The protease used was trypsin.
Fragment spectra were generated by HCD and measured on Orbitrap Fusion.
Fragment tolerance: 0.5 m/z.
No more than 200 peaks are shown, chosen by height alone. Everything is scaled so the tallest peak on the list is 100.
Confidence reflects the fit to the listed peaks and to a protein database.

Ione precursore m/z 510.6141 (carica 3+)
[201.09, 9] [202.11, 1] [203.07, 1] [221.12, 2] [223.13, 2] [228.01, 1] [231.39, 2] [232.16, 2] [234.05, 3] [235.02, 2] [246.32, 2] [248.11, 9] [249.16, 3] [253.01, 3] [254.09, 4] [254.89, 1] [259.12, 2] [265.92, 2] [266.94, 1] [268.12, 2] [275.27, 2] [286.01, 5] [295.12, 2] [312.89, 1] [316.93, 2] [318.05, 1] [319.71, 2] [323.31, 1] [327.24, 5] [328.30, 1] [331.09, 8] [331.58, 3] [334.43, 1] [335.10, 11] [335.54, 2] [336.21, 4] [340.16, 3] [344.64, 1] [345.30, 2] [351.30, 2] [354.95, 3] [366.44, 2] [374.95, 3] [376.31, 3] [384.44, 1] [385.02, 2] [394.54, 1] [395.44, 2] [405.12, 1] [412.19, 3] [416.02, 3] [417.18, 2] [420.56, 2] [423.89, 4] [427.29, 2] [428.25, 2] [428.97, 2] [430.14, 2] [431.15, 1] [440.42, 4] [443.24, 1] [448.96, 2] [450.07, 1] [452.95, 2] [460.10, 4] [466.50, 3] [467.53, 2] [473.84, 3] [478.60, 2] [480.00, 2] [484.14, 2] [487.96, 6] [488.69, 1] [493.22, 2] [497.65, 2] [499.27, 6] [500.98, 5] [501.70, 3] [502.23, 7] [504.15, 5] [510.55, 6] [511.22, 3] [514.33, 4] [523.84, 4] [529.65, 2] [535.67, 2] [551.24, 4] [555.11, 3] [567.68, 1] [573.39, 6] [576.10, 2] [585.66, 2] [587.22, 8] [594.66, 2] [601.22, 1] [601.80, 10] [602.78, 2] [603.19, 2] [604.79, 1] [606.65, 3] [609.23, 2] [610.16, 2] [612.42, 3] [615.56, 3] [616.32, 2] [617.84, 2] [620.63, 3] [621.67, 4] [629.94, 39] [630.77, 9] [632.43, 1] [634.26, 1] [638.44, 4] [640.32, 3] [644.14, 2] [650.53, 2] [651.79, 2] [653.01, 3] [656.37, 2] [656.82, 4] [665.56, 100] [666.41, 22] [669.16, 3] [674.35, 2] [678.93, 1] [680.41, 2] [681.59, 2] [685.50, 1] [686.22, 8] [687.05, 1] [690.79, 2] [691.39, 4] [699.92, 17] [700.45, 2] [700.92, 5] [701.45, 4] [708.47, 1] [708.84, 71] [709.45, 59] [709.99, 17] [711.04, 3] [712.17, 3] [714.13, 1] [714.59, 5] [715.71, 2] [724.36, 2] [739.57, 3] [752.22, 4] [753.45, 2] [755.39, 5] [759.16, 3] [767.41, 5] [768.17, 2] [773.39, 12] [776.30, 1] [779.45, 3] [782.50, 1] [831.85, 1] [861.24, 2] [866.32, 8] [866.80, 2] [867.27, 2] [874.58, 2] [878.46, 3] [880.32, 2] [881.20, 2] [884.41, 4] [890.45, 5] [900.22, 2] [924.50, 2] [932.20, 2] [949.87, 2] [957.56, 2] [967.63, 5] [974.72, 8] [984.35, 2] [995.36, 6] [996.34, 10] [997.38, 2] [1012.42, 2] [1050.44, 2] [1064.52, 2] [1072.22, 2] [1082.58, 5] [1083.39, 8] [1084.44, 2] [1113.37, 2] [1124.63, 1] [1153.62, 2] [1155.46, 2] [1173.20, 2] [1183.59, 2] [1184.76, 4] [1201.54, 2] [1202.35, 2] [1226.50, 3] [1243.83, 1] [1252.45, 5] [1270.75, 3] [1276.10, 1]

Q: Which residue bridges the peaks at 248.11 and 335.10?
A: Delta = 86.99; match: serine (S) (residue mass 87.03).

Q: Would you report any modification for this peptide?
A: No, none to report.

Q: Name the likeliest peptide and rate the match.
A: LSAGARPNLVTDSTK
Estimated confidence: confident, 99%

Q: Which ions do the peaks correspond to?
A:
y2+ 248.11
y3+ 335.10
y5+ 551.24
y9+ 974.72
y11++ 601.80
y12++ 629.94
y13++ 665.56
y14++ 708.84
b2+ 201.09
b8+ 767.41
y14-H2O++ 699.92

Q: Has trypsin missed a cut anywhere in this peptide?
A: No, none.